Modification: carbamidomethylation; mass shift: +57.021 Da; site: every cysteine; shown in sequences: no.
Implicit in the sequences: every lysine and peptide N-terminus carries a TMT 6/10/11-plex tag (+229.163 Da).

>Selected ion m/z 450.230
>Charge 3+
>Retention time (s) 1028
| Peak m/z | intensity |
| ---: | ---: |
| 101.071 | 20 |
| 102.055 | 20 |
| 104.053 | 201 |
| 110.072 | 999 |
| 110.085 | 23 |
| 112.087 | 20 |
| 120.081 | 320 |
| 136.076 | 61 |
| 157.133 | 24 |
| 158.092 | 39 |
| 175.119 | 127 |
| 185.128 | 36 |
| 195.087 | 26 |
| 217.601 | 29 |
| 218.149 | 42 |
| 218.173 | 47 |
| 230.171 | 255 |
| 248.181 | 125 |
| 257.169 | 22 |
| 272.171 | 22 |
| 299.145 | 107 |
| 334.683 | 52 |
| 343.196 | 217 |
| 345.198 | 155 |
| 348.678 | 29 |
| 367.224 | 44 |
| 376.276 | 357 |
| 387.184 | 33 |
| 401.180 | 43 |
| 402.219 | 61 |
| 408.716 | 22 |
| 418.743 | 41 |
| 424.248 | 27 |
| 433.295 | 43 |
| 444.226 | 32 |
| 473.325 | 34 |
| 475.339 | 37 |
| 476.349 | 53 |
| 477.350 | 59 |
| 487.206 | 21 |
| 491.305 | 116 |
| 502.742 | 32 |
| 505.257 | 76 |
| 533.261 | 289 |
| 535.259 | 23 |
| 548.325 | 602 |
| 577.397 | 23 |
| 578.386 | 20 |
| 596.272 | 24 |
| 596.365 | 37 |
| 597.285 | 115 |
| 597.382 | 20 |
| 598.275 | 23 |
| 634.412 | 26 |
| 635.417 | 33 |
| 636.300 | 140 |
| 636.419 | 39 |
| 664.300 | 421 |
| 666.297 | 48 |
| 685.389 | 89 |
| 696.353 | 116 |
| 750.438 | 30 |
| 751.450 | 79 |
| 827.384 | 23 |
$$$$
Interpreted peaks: 104.053 imm(M) | 110.072 imm(H) | 195.087 int HG | 230.171 intact tag | 334.683 y4-NH3++ | 343.196 y4++ | 345.198 b1 | 376.276 y1 | 401.180 b5++ | 402.219 b2 | 408.716 y5++ | 444.226 p-H2O+++ | 487.206 b7++ | 491.305 y2 | 502.742 y7++ | 533.261 b3 | 548.325 y3 | 664.300 b4 | 685.389 y4
Sequences that fit: {"N(deam)GMMHGDK": "near certain"}
Modified residues: deamidation on N1
Chemical formula: C50[13C]8H95N13[15N]2O17S2
Share of listed intensity explained: 63%
Bonds covered: 7 of 7
Source protein: Beta-2-glycoprotein 1 (Apoh, P26644)
Residues: 240-247
Observed mass: 1347.668 Da
Order not fixed by the main ion series: none

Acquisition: The origin of the sample is Rattus norvegicus. Experimental condition: material: adenohypophysis; multiplexed conditions: negative control and GnRH (gonadorelin) treated. Protein cleavage by trypsin. These are HCD spectra acquired on Q Exactive HF.